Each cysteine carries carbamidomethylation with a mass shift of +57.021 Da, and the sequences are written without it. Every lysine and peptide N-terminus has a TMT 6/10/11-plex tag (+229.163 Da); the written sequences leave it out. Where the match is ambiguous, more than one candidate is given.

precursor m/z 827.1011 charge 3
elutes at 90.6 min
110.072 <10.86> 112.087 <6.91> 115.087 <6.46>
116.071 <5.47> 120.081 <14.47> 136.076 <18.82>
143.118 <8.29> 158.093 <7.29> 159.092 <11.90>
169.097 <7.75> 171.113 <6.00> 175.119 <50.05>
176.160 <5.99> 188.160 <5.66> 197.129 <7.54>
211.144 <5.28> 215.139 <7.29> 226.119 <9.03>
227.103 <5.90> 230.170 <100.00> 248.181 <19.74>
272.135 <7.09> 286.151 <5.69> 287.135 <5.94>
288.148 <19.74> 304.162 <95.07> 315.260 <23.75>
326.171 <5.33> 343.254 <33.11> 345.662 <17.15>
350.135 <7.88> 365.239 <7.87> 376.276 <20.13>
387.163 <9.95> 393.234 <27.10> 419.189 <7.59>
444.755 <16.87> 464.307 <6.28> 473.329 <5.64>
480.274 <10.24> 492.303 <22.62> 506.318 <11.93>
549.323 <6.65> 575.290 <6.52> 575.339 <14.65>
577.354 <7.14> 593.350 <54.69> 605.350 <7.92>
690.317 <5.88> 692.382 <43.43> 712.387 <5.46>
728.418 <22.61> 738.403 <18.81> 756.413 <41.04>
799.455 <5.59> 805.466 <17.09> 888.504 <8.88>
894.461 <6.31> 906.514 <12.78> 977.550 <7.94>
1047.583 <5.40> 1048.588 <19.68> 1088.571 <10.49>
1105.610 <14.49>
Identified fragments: imm. R-NH3 112.087 | imm. Y 136.076 | int. GI-CO 143.118 | y1-NH3 158.093 | int. GI 171.113 | y1 175.119 | int. LT-H2O 197.129 | int. LT 215.139 | tag ion 230.170 | int. DR 272.135 | y2-H2O 286.151 | y2-NH3 287.135 | y4++ 288.148 | y2 304.162 | a1 315.260 | b1 343.254 | y5++ 345.662 | int. YAD 350.135 | int. DDR 387.163 | y3 419.189 | b2 506.318 | y4 575.290 | b3 577.354 | y5 690.317 | b4 692.382 | b5 805.466 | b6-H2O 888.504 | y16++ 894.461 | b6 906.514 | b7 977.550 | b8 1048.588 | b18++ 1088.571 | b9 1105.610
Call: IYADLTAAGIETLLDDRDER (prob. 99%)
PTMs: only the fixed ones
Formula: C104[13C]4H176N27[15N]O38
Monoisotopic mass: 2478.2805 Da
Mass error: +0.4 ppm
Cleavages seen: 14 of 19
Measured neutral mass: 2478.281 Da

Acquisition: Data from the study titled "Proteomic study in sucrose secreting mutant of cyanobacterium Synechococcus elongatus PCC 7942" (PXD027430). Organism(s): Synechococcus elongatus PCC 7942 = FACHB-805. Sample conditions: strain: PCC 7942. Enzymatic digestion was performed using trypsin. The spectra were recorded on Q Exactive HF.